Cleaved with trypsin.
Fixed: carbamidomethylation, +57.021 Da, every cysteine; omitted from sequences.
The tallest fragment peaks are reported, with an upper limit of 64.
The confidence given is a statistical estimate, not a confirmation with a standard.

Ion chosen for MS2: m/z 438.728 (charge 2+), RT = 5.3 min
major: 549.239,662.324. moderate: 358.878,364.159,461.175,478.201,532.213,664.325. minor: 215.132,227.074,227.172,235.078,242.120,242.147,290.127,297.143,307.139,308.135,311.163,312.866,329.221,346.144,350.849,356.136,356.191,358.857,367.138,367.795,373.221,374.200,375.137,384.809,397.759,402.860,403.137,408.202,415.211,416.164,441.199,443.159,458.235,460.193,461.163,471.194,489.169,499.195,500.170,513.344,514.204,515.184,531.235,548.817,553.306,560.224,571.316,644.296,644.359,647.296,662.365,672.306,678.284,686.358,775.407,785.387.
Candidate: TLIANGCK, 99%
PTMs: only the fixed ones
Elemental formula: C36H65N11O12S
Monoisotopic mass: 875.4535 Da
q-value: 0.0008
Neutral mass: 875.441 Da
Stretches of unproven order: C7-K8
Ion assignments: 662.324 is y_6 | 549.239 is y_5 | 478.201 is y_4 | 364.159 is y_3 | 532.213 is y_5-NH3 | 461.175 is y_4-NH3 | 775.407 is y_7 | 307.139 is y_2 | 356.191 is internal IANG | 227.172 is internal LI | 403.137 is internal ANGC | 460.193 is y_4-H2O | 215.132 is b_2